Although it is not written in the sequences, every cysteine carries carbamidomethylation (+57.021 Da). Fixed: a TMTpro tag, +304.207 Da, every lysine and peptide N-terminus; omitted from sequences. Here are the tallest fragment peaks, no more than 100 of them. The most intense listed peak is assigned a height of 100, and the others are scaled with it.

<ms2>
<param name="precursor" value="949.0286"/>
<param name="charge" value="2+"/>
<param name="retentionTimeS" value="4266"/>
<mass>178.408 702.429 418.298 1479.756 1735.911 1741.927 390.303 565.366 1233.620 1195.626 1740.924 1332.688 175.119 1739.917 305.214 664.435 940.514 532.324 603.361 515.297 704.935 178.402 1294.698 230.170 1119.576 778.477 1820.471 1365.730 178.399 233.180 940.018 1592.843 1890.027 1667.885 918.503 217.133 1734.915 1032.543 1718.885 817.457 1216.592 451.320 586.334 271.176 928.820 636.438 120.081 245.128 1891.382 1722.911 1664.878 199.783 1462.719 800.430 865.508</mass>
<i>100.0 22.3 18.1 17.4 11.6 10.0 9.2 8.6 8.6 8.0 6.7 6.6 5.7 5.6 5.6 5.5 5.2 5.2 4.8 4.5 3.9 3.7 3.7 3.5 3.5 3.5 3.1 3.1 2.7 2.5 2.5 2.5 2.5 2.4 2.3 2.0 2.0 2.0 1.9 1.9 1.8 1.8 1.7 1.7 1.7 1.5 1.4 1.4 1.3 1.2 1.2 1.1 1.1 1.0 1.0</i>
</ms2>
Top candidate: IFVNSNTDVAPFLR [99%]
Modifications: only the fixed ones | Chemical formula: C81[13C]7H138N20[15N]2O24 | Calculated monoisotopic mass: 1896.0430 Da | Precursor error: -0.2 ppm | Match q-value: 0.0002 | Protein match: Probable ATP-dependent RNA helicase DDX27 (DDX27, Q96GQ7) | Protein positions: 392-405 | Observed mass: 1896.043 Da
Fragment ions: imm. F 120.081 | y1 175.119 | internal PF-CO 217.133 | internal PF 245.128 | y2-NH3 271.176 | whole tag 305.214 | a1 390.303 | b1 418.298 | y4-NH3 515.297 | y4 532.324 | b2 565.366 | y5-NH3 586.334 | y5 603.361 | a3 636.438 | b3 664.435 | y6 702.429 | b4 778.477 | y7-NH3 800.430 | y7 817.457 | b5 865.508 | y8 918.503 | parent-H2O 2+ 940.018 | parent-NH3 2+ 940.514 | y9 1032.543 | y10 1119.576 | b8 1195.626 | y11-NH3 1216.592 | y11 1233.620 | b9 1294.698 | y12 1332.688 | b10 1365.730 | y13-NH3 1462.719 | y13 1479.756

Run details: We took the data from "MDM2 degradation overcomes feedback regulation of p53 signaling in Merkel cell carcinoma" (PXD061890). Organism of origin: Homo sapiens. Protein digestion was performed with trypsin. Setup: Orbitrap Fusion Lumos, HCD.